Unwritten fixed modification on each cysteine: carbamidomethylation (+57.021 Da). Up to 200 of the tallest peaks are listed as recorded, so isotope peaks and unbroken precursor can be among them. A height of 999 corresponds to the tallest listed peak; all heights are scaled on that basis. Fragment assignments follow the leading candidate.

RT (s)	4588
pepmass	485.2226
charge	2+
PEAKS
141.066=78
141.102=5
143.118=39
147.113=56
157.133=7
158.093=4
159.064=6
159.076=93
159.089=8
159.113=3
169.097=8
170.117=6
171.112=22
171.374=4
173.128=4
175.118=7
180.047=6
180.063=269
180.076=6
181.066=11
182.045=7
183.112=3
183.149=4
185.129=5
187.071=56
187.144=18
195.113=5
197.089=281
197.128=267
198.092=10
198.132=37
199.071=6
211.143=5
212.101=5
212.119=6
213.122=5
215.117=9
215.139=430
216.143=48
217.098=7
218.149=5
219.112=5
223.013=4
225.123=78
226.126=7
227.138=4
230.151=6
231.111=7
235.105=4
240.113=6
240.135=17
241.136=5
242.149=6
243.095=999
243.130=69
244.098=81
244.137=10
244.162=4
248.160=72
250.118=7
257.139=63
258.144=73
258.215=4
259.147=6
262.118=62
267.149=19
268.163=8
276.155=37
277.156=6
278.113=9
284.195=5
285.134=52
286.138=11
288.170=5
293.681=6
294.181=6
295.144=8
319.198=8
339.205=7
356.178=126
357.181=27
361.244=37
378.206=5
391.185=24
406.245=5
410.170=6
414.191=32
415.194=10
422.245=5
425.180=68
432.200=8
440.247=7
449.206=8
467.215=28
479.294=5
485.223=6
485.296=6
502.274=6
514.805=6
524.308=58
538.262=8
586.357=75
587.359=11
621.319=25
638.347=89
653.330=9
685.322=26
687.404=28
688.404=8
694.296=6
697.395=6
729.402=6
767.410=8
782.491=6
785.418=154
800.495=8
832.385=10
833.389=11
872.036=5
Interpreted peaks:
147.113  y1
276.155  y2
391.185  y3
685.322  y5
832.385  y6
285.134  b2
432.200  b3
694.296  b5
258.144  y2-H2O
414.191  b3-H2O
257.139  a2
485.223  precursor^2
259.147  y2-H2O 13C
277.156  y2 13C
286.138  b2 13C
415.194  b3-H2O 13C
Best match: HFFFDEK
Probability correct: 0.60
Alternative assignments: something unlisted (confidence 0.40)
Observed mass: 968.431 Da

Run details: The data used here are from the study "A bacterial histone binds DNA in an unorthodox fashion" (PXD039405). Sample conditions: organism: Bdellovibrio bacteriovorus; material: cells; extract: whole cell extract; method: Q Exactive, HCD, 120 min gradient. Digestion protease: trypsin. Precursors were fragmented using HCD.